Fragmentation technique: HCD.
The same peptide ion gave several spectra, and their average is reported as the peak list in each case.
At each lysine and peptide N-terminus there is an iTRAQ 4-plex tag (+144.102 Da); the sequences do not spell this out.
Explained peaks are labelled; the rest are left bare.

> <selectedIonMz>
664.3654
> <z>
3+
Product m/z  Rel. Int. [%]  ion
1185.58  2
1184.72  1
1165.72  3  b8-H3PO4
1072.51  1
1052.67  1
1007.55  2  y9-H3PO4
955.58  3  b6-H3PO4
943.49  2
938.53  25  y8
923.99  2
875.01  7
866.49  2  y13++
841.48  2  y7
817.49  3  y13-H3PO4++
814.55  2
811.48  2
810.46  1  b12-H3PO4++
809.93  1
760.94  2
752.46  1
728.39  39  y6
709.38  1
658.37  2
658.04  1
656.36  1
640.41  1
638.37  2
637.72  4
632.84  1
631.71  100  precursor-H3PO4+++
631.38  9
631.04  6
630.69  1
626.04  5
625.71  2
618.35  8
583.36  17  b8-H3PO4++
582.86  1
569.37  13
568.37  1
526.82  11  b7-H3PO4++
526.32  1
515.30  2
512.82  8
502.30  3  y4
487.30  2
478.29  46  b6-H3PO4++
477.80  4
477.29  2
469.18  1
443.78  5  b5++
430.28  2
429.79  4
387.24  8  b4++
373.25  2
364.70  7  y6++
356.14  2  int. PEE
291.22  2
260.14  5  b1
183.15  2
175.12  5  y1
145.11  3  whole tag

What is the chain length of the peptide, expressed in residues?
14 amino acid residues.

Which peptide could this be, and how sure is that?
DIQKLS[Phospho]PIPEEVVR [firm]

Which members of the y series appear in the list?
y1, y4, y6, y7, y8 and y13.